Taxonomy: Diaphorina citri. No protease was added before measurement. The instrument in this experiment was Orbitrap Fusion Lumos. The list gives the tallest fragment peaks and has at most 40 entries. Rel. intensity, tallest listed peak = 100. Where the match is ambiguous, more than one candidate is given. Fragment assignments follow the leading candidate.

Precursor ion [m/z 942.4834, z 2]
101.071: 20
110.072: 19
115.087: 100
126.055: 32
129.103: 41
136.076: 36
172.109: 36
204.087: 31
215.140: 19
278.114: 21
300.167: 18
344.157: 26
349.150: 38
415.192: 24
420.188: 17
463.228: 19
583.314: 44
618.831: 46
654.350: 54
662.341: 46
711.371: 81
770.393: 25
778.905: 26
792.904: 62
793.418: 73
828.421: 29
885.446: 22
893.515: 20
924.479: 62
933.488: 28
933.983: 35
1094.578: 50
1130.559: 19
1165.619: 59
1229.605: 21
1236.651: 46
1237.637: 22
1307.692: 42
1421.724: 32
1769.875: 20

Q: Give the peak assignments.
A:
imm. Q	101.071
imm. H	110.072
y1	115.087
imm. Y	136.076
y2	172.109
int. NY	278.114
y4	300.167
b4	344.157
int. ANY	349.150
b5	415.192
int. AANY	420.188
y5	463.228
b12^2	583.314
b13^2	618.831
b14^2	654.350
b7-H2O	662.341
b15^2	711.371
b16^2	792.904
b17^2	828.421
b19^2	885.446
b9	924.479
b11	1094.578
b12	1165.619
b13	1236.651
b14	1307.692
b15	1421.724
b19	1769.875

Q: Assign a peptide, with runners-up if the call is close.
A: GSQAAKHLMGLAAANYAGGP-[Amidated], probability 0.99

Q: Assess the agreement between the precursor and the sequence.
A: The mass error is +2.7 ppm, as the calculated m/z is 942.4809.

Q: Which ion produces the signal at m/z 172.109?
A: What appears at m/z 172.109 is y2, namely the last 2 residues (GP), charge 1+.

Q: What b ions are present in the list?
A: b4, b5, b9, b11, b12, b13, b14, b15, b16, b17 and b19.

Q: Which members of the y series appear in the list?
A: y1, y2, y4 and y5.